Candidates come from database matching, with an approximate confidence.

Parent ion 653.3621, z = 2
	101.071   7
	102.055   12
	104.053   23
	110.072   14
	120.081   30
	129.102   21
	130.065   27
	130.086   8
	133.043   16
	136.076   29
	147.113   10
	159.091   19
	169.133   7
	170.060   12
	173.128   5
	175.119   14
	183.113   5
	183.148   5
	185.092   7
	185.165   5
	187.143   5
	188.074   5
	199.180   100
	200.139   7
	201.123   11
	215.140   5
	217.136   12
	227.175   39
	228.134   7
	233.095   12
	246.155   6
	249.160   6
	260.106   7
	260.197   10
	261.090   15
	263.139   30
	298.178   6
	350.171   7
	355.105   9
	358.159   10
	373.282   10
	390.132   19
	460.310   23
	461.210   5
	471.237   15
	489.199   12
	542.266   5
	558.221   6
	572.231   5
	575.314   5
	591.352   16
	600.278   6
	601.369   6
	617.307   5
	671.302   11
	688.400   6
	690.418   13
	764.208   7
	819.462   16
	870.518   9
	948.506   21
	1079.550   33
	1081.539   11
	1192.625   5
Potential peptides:
1. IIMEEVMSLLK: secure
Molecular formula: C58H104N12O17S2 | Calculated monoisotopic mass: 1304.7084 Da | Mass error: +1.0 ppm | Explained intensity: 47% | Bond coverage: 10 of 10 | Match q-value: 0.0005 | Neutral mass: 1304.710 Da | Order not fixed by the main ion series: none
Fragment matches:
imm. E: 102.06
imm. M: 104.05
y1-H2O: 129.10
y1-NH3: 130.09
y1: 147.11
a2: 199.18
b2: 227.18
y2: 260.20
internal EEV: 358.16
y3: 373.28
internal MEE: 390.13
y4: 460.31
internal MEEV: 489.20
y5: 591.35
y6: 690.42
y7: 819.46
y8: 948.51
y9: 1079.55
y10: 1192.63

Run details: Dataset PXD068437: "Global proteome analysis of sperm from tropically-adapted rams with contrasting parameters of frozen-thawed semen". The sample originates from Ovis aries. Sample details: strain: hair sheep. Protease used: trypsin. What were the spectra measured on? Q Exactive Plus.